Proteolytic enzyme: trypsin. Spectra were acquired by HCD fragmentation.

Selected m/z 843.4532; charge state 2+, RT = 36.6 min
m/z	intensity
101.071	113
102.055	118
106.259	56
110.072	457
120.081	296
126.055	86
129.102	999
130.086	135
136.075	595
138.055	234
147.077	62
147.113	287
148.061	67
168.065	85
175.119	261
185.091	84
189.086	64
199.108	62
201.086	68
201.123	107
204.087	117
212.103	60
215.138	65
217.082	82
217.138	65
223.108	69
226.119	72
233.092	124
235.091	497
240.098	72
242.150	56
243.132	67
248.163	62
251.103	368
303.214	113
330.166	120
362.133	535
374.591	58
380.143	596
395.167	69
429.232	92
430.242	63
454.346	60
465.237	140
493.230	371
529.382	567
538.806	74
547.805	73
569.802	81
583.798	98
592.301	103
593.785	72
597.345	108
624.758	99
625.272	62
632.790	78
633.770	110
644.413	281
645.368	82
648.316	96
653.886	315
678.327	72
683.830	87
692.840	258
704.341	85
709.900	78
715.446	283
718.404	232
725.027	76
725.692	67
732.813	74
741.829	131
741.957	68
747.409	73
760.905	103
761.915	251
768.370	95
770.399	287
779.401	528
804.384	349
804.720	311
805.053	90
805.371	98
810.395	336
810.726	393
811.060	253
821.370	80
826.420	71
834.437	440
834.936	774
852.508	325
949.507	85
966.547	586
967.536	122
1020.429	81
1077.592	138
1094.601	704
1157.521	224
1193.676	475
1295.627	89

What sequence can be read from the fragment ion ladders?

The uncharged mass of the precursor at m/z 843.4532 (2+) is 1684.892 Da.

Here is the y series, read from the C-terminus and starting from water plus a proton (19.018):
y1 147.113: +128.095 = K
y2 303.214: +156.101 = R
y4 529.382: +226.168 = perhaps L/I + L/I
y5 644.413: +115.031 = D
y6 715.446: +71.033 = A
y7 852.508: +137.062 = H
y8 966.547: +114.039 = N
y9 1094.601: +128.054 = Q
y10 1193.676: +99.075 = V
Going from the last y ion to the whole peptide (MH+): 492.22 = a gap, not read here

The b ladder begins at 1.007 (a proton) and is read from the N-terminus:
b2 251.103: +250.096 = a gap that fits S + Y (order open)
b3 380.143: +129.040 = E
b4 493.230: +113.087 = L/I
b5 592.301: +99.071 = V
b 1157.521: +565.220 = a gap, not read here

That gives [250.096 Da]ELVQNHAD[226.168 Da]RK; these steps do not settle the rest. Leu and Ile weigh the same, so both are written L.

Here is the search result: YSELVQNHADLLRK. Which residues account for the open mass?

YS weighs 250.095, for the gap of 250.096.
LL weighs 226.168, for the gap of 226.168.
The whole peptide comes to 1684.890 Da, against 1684.892 measured.

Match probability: 99%
Ion assignments: 101.07 immonium Q, 102.06 immonium E, 110.07 immonium H, 129.10 y1-H2O, 130.09 y1-NH3, 136.08 immonium Y, 147.11 y1, 189.09 SE-CO internal, 215.14 EL-CO internal, 217.08 SE internal, 223.11 a2, 233.09 b2-H2O, 243.13 EL internal, 251.10 b2, 303.21 y2, 330.17 SEL internal, 362.13 b3-H2O, 380.14 b3, 429.23 SELV internal, 465.24 a4, 493.23 b4, 529.38 y4, 538.81 y9-H2O++, 547.81 y9++, 592.30 b5, 597.35 y10++, 644.41 y5, 645.37 y11-NH3++, 653.89 y11++, 683.83 b12-NH3++, 709.90 y12-NH3++, 715.45 y6, 718.40 y12++, 761.92 y13++, 770.40 b13++, 834.44 parent-H2O++, 834.94 parent-NH3++, 852.51 y7, 966.55 y8, 1077.59 y9-NH3, 1094.60 y9, 1157.52 b10, 1193.68 y10